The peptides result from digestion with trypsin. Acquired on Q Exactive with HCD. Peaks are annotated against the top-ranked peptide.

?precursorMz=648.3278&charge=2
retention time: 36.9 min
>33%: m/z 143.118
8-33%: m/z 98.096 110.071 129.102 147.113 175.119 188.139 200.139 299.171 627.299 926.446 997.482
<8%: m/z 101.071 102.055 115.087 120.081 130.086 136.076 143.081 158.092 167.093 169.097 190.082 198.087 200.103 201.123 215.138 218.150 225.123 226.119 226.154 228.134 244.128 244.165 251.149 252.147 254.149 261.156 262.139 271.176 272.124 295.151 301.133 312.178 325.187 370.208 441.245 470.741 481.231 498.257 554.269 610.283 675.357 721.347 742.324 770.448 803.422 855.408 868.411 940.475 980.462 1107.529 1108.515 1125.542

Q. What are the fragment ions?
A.
| m/z | ion |
|---|---|
| 175.119 | y1 |
| 312.178 | y2 |
| 498.257 | y3 |
| 627.299 | y4 |
| 742.324 | y5 |
| 855.408 | y6 |
| 926.446 | y7 |
| 997.482 | y8 |
| 1125.542 | y9 |
| 299.171 | b2 |
| 370.208 | b3 |
| 441.245 | b4 |
| 158.092 | y1-NH3 |
| 295.151 | y2-NH3 |
| 481.231 | y3-NH3 |
| 980.462 | y8-NH3 |
| 1107.529 | y9-H2O |
| 1108.515 | y9-NH3 |
| 554.269 | y9-H2O^2 |
| 143.118 | a1 |
| 271.176 | a2 |
| 115.087 | internal-AA-CO |
| 143.081 | internal-AA |
| 200.103 | internal-QA |
| 101.071 | immonium Q |
| 102.055 | immonium E |
| 110.071 | immonium H |

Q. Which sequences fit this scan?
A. [Carbamidomethyl]-IQAALDEWHR - high

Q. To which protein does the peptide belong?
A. Malate synthase G (glcB, P37330), residues 60 to 69.

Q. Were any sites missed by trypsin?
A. No missed sites.

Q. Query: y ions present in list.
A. y1, y2, y3, y4, y5, y6, y7, y8 and y9.

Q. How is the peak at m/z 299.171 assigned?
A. You are looking at b2 at m/z 299.171, which corresponds to the first 2 residues (IQ), charge 1+.